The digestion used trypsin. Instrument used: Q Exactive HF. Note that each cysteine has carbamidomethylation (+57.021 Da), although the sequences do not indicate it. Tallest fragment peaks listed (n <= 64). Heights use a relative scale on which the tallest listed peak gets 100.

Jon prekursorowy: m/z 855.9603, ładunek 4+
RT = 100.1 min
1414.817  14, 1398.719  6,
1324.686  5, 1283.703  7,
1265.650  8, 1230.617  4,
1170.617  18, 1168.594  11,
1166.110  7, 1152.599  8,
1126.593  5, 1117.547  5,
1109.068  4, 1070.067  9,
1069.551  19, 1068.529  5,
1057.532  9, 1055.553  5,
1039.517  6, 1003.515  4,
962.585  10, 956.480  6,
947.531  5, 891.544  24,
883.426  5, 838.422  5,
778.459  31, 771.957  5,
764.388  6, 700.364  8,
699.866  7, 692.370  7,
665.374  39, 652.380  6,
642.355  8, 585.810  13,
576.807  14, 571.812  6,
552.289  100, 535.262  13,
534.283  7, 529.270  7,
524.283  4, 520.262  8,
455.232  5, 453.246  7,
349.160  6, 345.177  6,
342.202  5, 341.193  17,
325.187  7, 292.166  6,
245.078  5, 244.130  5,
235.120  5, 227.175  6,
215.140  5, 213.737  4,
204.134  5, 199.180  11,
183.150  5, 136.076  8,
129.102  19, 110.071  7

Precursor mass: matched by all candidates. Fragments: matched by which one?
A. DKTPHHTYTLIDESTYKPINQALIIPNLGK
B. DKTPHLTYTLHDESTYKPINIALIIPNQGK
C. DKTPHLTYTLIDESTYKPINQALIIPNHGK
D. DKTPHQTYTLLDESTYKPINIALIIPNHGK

Answer: C
b and y ion matches: 3 for A, 9 for B, 28 for C and 11 for D.

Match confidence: firm
Marked peaks: H immonium (110.071), y1-H2O (129.102), Y immonium (136.076), int(LI-CO) (199.180), y2 (204.134), int(LT) (215.140), int(LI) (227.175), int(PH) (235.120), b2 (244.130), int(DE) (245.078), int(YK) (292.166), int(PIN) (325.187), y3 (341.193), int(LID) (342.202), b3 (345.177), int(PNH) (349.160), int(PINQ) (453.246), y4 (455.232), b9-H2O^2 (520.262), int(PINQA) (524.283), b9^2 (529.270), y5-NH3 (535.262), y5 (552.289), b10-H2O^2 (576.807), b10^2 (585.810), b11^2 (642.355), y6 (665.374), b6 (692.370), b12^2 (699.866), b12^2 iso1 (700.364), b13^2 (764.388), y14^2 (771.957), y7 (778.459), y8 (891.544), y17^2 (947.531), b8 (956.480), y9 (962.585), b9-H2O (1039.517), b9 (1057.532), y19^2 (1069.551), b19^2 (1109.068), b10-H2O (1152.599), b20^2 (1166.110), b10 (1170.617), b22^2 (1265.650), b11 (1283.703), b12 (1398.719), y13 (1414.817)